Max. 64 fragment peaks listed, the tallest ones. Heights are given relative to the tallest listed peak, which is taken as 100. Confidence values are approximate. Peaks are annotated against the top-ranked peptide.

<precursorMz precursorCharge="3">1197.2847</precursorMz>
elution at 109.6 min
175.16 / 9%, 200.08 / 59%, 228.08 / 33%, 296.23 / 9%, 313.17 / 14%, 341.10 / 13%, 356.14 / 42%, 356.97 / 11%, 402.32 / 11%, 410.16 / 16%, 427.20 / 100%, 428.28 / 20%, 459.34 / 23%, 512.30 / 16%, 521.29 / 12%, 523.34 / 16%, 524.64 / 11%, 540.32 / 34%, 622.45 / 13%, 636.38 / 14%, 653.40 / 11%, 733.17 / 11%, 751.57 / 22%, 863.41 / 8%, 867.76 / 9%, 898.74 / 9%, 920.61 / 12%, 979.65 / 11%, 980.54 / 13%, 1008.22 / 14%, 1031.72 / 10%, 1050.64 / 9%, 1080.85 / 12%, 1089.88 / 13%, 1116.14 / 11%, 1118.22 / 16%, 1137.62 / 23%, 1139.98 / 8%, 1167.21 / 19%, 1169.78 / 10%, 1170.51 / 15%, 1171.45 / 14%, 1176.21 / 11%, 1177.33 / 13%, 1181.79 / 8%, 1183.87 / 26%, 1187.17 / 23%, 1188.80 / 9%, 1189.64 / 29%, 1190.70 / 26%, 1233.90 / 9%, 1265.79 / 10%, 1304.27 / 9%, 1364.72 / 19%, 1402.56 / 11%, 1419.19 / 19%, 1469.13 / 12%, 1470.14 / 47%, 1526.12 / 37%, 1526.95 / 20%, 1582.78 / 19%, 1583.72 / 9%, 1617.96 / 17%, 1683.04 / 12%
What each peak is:
| m/z | ion |
|---|---|
| 175.16 | y1 |
| 402.32 | y4 |
| 459.34 | y5 |
| 622.45 | y6 |
| 751.57 | y7 |
| 979.65 | y9 |
| 1050.64 | y10 |
| 1137.62 | y11 |
| 1265.79 | y12 |
| 1364.72 | y13 |
| 1089.88 | y20^2 |
| 1189.64 | y22^2 |
| 1419.19 | y26^2 |
| 1469.13 | y27^2 |
| 1526.12 | y28^2 |
| 1582.78 | y29^2 |
| 1617.96 | y30^2 |
| 228.08 | b2 |
| 356.14 | b3 |
| 427.20 | b4 |
| 540.32 | b5 |
| 653.40 | b6 |
| 313.17 | y3-18 |
| 410.16 | b4-17 |
| 523.34 | b5-17 |
| 636.38 | b6-17 |
| 980.54 | b9-17 |
| 200.08 | a2 |
| 512.30 | a5 |
| 356.97 | b3 iso1 |
| 428.28 | b4 iso1 |
Hits: {"NIQAILTNEQSSISQEVKEIVQSALDEYGAGVR": 0.99}
Elemental formula: C153H253N43O56
Calculated monoisotopic mass: 3588.8271 Da
Bonds covered: 18 of 32
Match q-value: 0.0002

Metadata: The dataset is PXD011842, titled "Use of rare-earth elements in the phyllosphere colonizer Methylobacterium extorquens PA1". Sample origin: Methylorubrum extorquens PA1. The proteins underwent trypsin digestion. These are HCD spectra acquired on Orbitrap Fusion. Low-resolution MS/MS; allow 0.5 m/z on fragment masses.